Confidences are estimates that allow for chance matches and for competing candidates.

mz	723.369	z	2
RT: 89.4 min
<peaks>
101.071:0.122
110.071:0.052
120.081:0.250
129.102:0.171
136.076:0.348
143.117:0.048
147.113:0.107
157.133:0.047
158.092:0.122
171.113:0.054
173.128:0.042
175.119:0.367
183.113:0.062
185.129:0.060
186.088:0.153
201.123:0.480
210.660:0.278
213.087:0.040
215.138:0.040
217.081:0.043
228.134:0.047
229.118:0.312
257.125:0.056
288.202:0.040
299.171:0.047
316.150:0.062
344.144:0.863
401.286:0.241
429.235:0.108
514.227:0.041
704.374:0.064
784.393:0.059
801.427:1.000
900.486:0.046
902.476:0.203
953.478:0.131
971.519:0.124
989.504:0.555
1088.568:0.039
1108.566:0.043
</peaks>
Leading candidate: LDDISTPGMDLIR
Confidence in the match: 99%
PTMs: none | Molecular formula: C61H104N16O22S | Theoretical neutral mass: 1444.7232 Da | Cleavages seen: 9 of 12 | Observed mass: 1444.723 Da
Fragment ions: y1-NH3 at 158.092, y1 at 175.119, a2 at 201.123, b2 at 229.118, y2 at 288.202, a3 at 316.150, b3 at 344.144, y3 at 401.286, internal PGMDL at 514.227, y6 at 704.374, y7-NH3 at 784.393, y7 at 801.427, y8 at 902.476, y9 at 989.504

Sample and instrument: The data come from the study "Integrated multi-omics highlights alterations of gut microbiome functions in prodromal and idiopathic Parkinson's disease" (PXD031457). Sample conditions: organism: human gut metagenome; material: feces. The protein sample was treated with trypsin for digestion. MS/MS acquired on Q Exactive HF.